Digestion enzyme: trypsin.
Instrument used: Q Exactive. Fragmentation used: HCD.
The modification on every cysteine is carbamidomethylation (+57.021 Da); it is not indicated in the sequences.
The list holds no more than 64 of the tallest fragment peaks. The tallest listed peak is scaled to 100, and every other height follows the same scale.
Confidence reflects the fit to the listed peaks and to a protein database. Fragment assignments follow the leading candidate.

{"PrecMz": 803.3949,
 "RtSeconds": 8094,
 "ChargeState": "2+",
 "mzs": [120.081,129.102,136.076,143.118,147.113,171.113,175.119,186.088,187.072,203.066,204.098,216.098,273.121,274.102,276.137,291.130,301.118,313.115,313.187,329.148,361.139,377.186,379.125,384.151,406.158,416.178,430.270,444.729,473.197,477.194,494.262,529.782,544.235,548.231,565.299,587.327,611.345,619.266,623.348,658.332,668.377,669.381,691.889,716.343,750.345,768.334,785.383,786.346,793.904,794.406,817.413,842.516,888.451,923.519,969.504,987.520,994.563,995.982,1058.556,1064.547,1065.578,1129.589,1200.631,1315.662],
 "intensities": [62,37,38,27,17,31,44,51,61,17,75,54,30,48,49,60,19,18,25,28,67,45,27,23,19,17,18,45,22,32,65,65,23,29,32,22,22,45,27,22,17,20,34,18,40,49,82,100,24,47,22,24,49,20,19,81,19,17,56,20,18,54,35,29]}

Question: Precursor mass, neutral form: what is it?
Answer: Using (m/z − 1.00728) × 2, the mass is 1604.775 Da.

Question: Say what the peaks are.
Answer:
204.098 → y2
291.130 → y3
406.158 → y4
477.194 → y5
548.231 → y6
619.266 → y7
276.137 → b2
377.186 → b3
587.327 → b5
817.413 → b7
888.451 → b8
444.729 → b8(2+)
987.520 → b9
494.262 → b9(2+)
1058.556 → b10
529.782 → b10(2+)
1129.589 → b11
565.299 → b11(2+)
1200.631 → b12
1315.662 → b13
658.332 → b13(2+)
186.088 → y2-H2O
187.072 → y2-NH3
273.121 → y3-H2O
274.102 → y3-NH3
313.187 → b3-CH4SO
923.519 → b9-CH4SO
969.504 → b9-H2O
994.563 → b10-CH4SO
143.118 → internal AV-CO
171.113 → internal AV
203.066 → internal DS
216.098 → internal SQ
329.148 → internal AAAD
611.345 → internal PLTEAV

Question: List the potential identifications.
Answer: {"M[Oxidation]KTPLTEAVAAADSQG": "99%"}

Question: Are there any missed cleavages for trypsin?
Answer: Missed cleavages: 1; C-terminal to K2.